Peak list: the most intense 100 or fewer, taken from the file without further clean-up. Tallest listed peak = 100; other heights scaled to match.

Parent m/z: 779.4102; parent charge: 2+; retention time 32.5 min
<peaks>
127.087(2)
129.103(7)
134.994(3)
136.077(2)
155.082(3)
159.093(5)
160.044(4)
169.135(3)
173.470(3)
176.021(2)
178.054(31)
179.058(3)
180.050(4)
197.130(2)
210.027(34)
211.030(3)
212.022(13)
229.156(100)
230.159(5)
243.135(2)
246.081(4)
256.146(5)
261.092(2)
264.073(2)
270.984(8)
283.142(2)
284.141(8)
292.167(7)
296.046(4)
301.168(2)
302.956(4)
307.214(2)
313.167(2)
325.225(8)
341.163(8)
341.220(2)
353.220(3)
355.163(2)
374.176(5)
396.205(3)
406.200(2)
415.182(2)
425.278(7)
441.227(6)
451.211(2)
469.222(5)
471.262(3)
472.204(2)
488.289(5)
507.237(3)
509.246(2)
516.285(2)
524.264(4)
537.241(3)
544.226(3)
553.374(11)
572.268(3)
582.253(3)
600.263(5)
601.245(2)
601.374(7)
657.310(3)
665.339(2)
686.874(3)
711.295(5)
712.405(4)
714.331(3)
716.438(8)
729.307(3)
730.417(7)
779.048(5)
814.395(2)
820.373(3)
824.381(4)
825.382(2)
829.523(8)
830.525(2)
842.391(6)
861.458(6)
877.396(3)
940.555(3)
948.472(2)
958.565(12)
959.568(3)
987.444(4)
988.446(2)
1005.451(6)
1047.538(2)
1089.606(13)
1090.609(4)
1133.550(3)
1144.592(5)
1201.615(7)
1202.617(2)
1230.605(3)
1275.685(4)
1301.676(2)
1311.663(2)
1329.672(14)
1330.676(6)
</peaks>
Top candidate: GAGPWMELYKPVPL
Probability correct: 99%
Also possible: none found
Chemical formula: C75H112N16O18S; Calculated mass: 1556.8061 Da; Intensity explained: 63%; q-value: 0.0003; Protein: Putative hydroxylamine oxidoreductase hao (hao, Q1Q5N7); Protein positions: 68-81; Observed mass: 1556.806 Da; Cleavage: one end was not made by the enzyme; Order not fixed by the main ion series: G1-G3, P13-L14
Fragment matches: 127.09 internal GP-CO, 136.08 Y immonium, 155.08 internal GP, 159.09 W immonium, 169.14 internal PV-CO, 197.13 internal PV, 229.16 y2, 230.16 y2 isotope, 243.14 internal EL, 256.15 internal PW-CO, 261.09 internal ME, 283.14 b4, 284.14 internal PW, 292.17 internal YK, 325.23 internal KPV, 341.16 internal GPW, 374.18 internal MEL, 406.20 internal ELY, 415.18 internal PWM, 425.28 y4, 441.23 a5, 451.21 b5-H2O, 469.22 b5, 472.20 internal GPWM, 488.29 internal YKPV, 537.24 internal MELY, 544.23 internal PWME, 553.37 y5, 572.27 a6, 582.25 b6-H2O, 600.26 b6, 657.31 internal PWMEL, 665.34 b12²⁺, 686.87 y11²⁺, 711.30 b7-H2O, 716.44 y6, 729.31 b7, 814.40 a8, 820.37 internal PWMELY, 824.38 b8-H2O, 825.38 b8-H2O isotope, 829.52 y7, 830.53 y7 isotope, 842.39 b8, 940.56 y8-H2O, 958.57 y8, 959.57 y8 isotope, 987.44 b9-H2O, 988.45 b9-H2O isotope, 1005.45 b9, 1089.61 y9, 1090.61 y9 isotope, 1133.55 b10, 1230.61 b11, 1275.69 y10, 1301.68 a12, 1311.66 b12-H2O, 1329.67 b12, 1330.68 b12 isotope

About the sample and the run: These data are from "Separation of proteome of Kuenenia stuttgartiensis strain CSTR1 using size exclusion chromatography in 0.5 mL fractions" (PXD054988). Derived from Candidatus Kuenenia stuttgartensis. The sample: run type: fraction series; strain: CSTR1; material: cell extract; extract: size exclusion fraction F3 (0.5 mL); fraction: F3. Digested with trypsin. Instrument: Orbitrap Fusion, HCD.